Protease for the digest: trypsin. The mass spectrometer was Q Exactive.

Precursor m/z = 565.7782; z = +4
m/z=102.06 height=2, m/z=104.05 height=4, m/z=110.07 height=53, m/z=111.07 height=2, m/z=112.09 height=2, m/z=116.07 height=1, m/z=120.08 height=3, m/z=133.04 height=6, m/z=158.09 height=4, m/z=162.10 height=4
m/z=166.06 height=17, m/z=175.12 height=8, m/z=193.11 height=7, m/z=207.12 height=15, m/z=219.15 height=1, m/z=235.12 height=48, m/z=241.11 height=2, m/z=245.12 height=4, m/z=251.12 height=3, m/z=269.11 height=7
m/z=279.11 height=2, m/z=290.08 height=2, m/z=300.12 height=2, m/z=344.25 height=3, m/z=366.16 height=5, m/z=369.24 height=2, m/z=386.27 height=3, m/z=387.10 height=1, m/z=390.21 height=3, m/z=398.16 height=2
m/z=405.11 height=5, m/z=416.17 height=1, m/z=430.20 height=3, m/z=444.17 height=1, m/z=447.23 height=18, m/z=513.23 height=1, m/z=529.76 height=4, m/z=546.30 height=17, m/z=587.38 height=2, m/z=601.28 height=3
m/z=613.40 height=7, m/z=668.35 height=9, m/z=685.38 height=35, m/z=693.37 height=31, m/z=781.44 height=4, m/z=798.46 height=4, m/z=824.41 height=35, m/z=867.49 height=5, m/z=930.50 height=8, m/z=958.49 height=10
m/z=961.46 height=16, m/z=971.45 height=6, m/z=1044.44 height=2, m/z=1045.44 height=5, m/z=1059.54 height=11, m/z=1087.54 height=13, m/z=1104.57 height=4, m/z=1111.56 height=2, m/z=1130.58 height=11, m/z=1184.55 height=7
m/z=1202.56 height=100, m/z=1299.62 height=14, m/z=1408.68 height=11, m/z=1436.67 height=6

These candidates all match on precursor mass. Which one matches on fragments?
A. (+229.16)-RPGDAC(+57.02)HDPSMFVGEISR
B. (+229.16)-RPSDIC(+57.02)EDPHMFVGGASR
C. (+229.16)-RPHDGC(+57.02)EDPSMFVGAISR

Answer: B
Totals of matched b and y ions: 2 for A, 16 for B and 2 for C.

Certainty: secure
Fragment ions: 102.06 imm. E; 104.05 imm. M; 110.07 imm. H; 111.07 imm. H M+1; 112.09 imm. R-NH3; 120.08 imm. F; 133.04 imm. C(cam); 158.09 y1-NH3; 175.12 y1; 207.12 internal PH-CO; 235.12 internal PH; 241.11 internal HM-CO; 245.12 y2-NH3; 251.12 internal MF-CO; 269.11 internal HM; 279.11 internal MF; 290.08 internal C(+57.02)E; 300.12 internal PSD; 366.16 internal PHM; 386.27 b1; 387.10 internal C(+57.02)ED-H2O; 390.21 y4; 405.11 internal C(+57.02)ED; 416.17 internal HMF; 430.20 y5-NH3; 447.23 y5; 513.23 internal PHMF; 529.76 y10++; 546.30 y6; 668.35 b4-NH3; 685.38 b4; 693.37 y7; 781.44 b5-NH3; 798.46 b5; 824.41 y8; 930.50 a6; 958.49 b6; 961.46 y9; 1059.54 a7; 1087.54 b7; 1184.55 b8-H2O; 1202.56 b8; 1299.62 b9; 1408.68 a10; 1436.67 b10